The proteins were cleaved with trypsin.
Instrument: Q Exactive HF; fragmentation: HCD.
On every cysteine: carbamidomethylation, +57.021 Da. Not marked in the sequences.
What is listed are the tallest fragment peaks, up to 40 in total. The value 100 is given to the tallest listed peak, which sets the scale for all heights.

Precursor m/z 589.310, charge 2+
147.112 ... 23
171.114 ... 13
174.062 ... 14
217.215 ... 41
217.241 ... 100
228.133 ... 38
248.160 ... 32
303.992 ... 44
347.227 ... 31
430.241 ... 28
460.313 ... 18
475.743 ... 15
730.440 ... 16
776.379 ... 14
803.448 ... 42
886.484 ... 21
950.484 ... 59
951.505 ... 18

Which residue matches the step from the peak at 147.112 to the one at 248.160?
Measured gap 101.048 versus residue mass 101.048: a match to threonine (T).

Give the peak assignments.
147.112: y1 | 228.133: b3 | 248.160: y2 | 347.227: y3 | 460.313: y4 | 475.743: y8^2 | 803.448: y7 | 886.484: y8-CH4SO | 950.484: y8

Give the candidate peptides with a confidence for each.
1. GGIM[Oxidation]DDLIVTK (99%)

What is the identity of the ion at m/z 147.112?
m/z: 147.112 | Ion: y1 | Description: the last residue (K), charge 1+

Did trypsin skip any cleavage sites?
There are none.

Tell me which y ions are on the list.
y1, y2, y3, y4, y7 and y8.

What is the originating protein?
Aminomethyltransferase (amt, Q5XJA4), residues 131 to 141.